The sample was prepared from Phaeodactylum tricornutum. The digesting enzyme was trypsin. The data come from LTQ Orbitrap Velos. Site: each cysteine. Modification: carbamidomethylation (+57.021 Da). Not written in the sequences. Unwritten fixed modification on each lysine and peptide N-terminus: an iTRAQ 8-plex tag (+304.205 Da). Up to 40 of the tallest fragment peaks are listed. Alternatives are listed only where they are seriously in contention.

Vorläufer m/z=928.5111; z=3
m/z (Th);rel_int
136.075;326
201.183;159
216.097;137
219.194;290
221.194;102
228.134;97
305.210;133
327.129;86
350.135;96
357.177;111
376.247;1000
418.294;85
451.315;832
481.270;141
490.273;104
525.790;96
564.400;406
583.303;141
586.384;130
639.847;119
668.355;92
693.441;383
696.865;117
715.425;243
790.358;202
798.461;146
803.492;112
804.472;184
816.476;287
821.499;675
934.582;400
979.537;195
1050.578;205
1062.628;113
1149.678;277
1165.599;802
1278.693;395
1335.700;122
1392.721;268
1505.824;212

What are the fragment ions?
451.315 [y1], 564.400 [y2], 693.441 [y3], 821.499 [y4], 934.582 [y5], 1062.628 [y6], 1149.678 [y7], 376.247 [b1], 586.384 [b3], 715.425 [b4], 816.476 [b5], 979.537 [b6], 1050.578 [b7], 1165.599 [b8], 1278.693 [b9], 1335.700 [b10], 1392.721 [b11], 1505.824 [b12], 803.492 [y4-H2O], 804.472 [y4-NH3], 798.461 [b5-H2O], 216.097 [int(SQ)], 228.134 [int(IGG)], 350.135 [int(YAD)], 357.177 [int(ADIG)], 136.075 [immonium Y], 305.210 [cleaved tag]

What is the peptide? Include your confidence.
APLETYADIGGLESQIQEIK
Estimated confidence: firm

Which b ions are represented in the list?
b1, b3, b4, b5, b6, b7, b8, b9, b10, b11 and b12.